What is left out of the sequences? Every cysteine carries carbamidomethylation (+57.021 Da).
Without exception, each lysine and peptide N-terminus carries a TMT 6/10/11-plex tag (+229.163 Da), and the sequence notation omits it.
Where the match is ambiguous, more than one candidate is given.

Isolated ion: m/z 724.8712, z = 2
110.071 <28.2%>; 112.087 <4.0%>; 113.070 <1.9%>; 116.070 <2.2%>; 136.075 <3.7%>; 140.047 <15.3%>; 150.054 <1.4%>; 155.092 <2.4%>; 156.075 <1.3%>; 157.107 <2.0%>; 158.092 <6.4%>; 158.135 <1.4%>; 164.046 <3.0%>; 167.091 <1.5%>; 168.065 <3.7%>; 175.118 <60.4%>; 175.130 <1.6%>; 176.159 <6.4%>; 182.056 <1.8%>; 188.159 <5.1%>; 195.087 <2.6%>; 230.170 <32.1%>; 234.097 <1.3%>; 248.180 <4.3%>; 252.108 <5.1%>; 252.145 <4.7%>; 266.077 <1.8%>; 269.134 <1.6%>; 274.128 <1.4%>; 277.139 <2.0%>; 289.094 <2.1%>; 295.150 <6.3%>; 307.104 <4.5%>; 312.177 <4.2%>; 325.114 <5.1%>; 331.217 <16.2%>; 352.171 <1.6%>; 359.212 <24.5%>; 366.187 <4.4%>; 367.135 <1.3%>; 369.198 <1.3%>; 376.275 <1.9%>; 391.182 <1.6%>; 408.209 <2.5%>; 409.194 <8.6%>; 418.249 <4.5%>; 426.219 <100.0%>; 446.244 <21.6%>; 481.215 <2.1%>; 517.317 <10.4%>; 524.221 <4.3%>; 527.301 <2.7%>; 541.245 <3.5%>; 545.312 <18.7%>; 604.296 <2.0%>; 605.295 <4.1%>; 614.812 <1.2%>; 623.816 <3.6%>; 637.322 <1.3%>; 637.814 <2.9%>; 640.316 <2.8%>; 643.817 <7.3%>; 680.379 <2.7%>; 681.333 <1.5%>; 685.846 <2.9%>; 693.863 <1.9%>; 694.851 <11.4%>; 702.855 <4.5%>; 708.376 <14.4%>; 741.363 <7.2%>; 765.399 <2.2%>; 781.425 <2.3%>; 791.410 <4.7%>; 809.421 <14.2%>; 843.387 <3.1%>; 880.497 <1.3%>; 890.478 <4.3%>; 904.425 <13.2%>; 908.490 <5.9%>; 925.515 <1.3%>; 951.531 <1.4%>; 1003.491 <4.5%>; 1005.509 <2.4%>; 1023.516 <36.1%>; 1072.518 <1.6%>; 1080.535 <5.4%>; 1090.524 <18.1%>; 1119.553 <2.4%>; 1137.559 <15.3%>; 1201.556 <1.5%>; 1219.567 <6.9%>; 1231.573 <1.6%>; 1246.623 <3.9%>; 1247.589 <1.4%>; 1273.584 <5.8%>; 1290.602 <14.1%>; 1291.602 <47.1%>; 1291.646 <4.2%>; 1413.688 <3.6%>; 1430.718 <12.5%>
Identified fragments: y1 +R (175.118), y2 +H (312.177), y3 +G (369.198), y4 +G (426.219), y5 +D (541.245), y6 +V (640.316), y7 +T (741.363), y8 +Y (904.425), y9 +V (1003.491), y10 +S (1090.524), b1 +E (359.212), b2 +S (446.244), b3 +V (545.312), b4 +Y (708.376), b5 +T (809.421), b6 +V (908.490), b7 +D (1023.516), b8 +G (1080.535), b9 +G (1137.559), b10^2 +H (637.814), y1-18 (157.107), y1-17 (158.092), y2-17 (295.150), y3-17 (352.171), y4-18 (408.209), y4-17 (409.194), y5-17 (524.221), y10-18 (1072.518), b3-18 (527.301), b5-18 (791.410), b6-18 (890.478), b7-18 (1005.509), b9-18 (1119.553), a1 (331.217), a2 (418.249), a3 (517.317), a4 (680.379), a5 (781.425), a6 (880.497), internal GH-28 (167.091), internal GH (195.087), internal GGH (252.108), internal DGGH (367.135), immonium H (110.071), immonium R-17 (112.087), immonium Y (136.075), intact tag (230.170)
Candidate peptides:
1. ESVYTVDGGHR, 0.99
Mods: only the fixed ones; Chemical formula: C59[13C]4H98N17[15N]O21; Monoisotopic mass: 1447.7258 Da; Share of listed intensity explained: 69%; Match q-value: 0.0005; Neutral mass: 1447.728 Da

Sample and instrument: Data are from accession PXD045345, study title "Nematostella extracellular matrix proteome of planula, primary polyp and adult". Origin (species): Nematostella vectensis. enzyme=trypsin. Instrument of acquisition: Q Exactive.